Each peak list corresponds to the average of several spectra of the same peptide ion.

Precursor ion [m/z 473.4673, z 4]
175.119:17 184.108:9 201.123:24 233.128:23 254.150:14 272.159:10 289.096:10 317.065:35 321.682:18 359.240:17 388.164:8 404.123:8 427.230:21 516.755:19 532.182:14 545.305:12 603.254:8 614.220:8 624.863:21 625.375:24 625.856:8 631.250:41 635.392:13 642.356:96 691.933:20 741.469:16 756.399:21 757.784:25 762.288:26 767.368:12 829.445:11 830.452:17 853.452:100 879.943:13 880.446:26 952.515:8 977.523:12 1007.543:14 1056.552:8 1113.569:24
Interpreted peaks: [(175.119, "y1 +R"), (359.240, "y3 +IA"), (545.305, "y5 +AD"), (642.356, "y6 +P"), (321.682, "y6 2+"), (756.399, "y7 +N"), (853.452, "y8 +P"), (427.230, "y8 2+"), (1113.569, "y10 +PY"), (404.123, "b3 +NEC(+57.02)"), (532.182, "b4 +Q"), (631.250, "b5 +V"), (614.220, "b5-NH3"), (603.254, "a5"), (289.096, "internal C(+57.02)Q"), (388.164, "internal C(+57.02)QV")]
Putative peptide: NEC(+57.02)QVM(+15.99)PYPNPADIAR - almost certain
Modifications: carbamidomethylation on C3 and oxidation on M6; Monoisotopic mass: 1889.8400 Da; Bonds covered: 10 of 15; Source protein: Dipeptide-binding protein (dppA, P23847); Position in protein: 260-275; Organism: Escherichia coli; Residues whose order the peaks leave open: N1-C3, P7-Y8, A12-D13, I14-A15

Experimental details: This one is from Escherichia coli. Precursor fragmentation: HCD.